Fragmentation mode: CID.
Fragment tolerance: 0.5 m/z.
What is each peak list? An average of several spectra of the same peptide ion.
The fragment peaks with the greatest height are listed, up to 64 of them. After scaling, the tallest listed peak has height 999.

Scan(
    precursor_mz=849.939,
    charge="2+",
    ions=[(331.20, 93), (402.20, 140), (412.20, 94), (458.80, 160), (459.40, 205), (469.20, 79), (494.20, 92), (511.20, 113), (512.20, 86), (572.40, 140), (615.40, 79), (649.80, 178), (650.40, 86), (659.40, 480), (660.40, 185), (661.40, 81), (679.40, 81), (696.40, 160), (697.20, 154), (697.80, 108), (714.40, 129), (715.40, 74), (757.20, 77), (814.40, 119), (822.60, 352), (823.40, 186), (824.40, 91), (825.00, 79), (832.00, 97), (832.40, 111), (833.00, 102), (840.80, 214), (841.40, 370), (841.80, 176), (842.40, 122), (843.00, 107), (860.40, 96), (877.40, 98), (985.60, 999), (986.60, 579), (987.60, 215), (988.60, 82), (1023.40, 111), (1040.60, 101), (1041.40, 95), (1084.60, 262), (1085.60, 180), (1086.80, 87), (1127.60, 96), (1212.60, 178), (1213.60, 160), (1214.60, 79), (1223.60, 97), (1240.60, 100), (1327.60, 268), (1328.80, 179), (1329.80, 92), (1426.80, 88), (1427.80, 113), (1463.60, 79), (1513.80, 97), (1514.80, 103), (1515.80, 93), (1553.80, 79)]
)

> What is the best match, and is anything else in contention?
GQSVDQVYYSIGALAK
Reliability: 99%
Other possibilities: -

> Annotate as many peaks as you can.
| m/z | ion |
|---|---|
| 985.60 | y9+ |
| 986.60 | y9+ isotope |
| 659.40 | y7+ |
| 841.40 | parent-H2O++ |
| 822.60 | y8+ |
| 1327.60 | y12+ |
| 1084.60 | y10+ |
| 459.40 | y5+ |
| 823.40 | y8+ isotope |
| 660.40 | y7+ isotope |
| 1085.60 | y10+ isotope |
| 1212.60 | y11+ |
| 1213.60 | y11+ isotope |
| 696.40 | b7-H2O+ |
| 572.40 | y6+ |
| 402.20 | y4+ |
| 714.40 | b7+ |
| 1023.40 | b9-NH3+ |
| 1514.80 | y14+ isotope |
| 1040.60 | b9+ |
| 1240.60 | b11+ |
| 877.40 | b8+ |
| 1223.60 | b11-NH3+ |
| 1513.80 | y14+ |
| 860.40 | b8-NH3+ |
| 1127.60 | b10+ |
| 331.20 | y3+ |
| 1426.80 | y13+ |
| 469.20 | b5-H2O+ |
| 615.40 | b6+ |
| 1463.60 | b14-H2O+ |
| 757.20 | y14++ |
| 715.40 | b7+ isotope |

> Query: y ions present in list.
y3, y4, y5, y6, y7, y8, y9, y10, y11, y12, y13 and y14.

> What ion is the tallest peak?
The ion y9+ gives the peak at m/z 985.60; it corresponds to the last 9 residues (YYSIGALAK), charge 1+.